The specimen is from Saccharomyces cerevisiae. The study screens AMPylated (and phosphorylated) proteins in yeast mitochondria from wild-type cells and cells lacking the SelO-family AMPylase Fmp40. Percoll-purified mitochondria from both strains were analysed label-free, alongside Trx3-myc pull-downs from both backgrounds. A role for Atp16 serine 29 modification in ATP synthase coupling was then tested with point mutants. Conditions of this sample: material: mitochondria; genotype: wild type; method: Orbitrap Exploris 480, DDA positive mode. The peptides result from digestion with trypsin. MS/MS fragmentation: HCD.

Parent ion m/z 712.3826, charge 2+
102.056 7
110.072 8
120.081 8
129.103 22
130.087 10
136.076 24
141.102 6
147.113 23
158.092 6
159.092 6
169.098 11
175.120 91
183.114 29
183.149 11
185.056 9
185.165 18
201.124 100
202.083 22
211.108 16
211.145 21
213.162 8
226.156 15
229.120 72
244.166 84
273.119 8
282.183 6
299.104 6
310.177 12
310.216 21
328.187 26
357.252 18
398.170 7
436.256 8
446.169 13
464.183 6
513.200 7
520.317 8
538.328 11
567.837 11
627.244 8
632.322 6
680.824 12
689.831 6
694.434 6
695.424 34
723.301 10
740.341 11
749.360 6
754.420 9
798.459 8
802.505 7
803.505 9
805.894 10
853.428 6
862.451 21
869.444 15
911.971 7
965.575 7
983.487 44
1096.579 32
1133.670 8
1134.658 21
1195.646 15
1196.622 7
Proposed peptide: EVVLNDSFYLPK, 0.99
Chemical formula: C67H102N14O20 | Intensity explained: 57% | Bonds covered: 9 of 11 | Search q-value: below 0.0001 | Organism: Saccharomyces cerevisiae | Observed mass: 1422.751 Da
Ions assigned: [(102.056, "a1"), (120.081, "Imm-F"), (129.103, "y1-H2O"), (130.087, "y1-NH3"), (136.076, "Imm-Y"), (147.113, "y1"), (183.149, "int(LP-CO)"), (185.165, "int(VL-CO)"), (201.124, "a2"), (211.108, "b2-H2O"), (211.145, "int(LP)"), (213.162, "int(VL)"), (226.156, "y2-H2O"), (229.120, "b2"), (244.166, "y2"), (310.177, "b3-H2O"), (328.187, "b3"), (357.252, "y3"), (464.183, "int(NDSF)"), (513.200, "int(DSFY)"), (520.317, "y4"), (740.341, "b7-NH3"), (754.420, "y6"), (869.444, "y7"), (983.487, "y8"), (1096.579, "y9"), (1195.646, "y10")]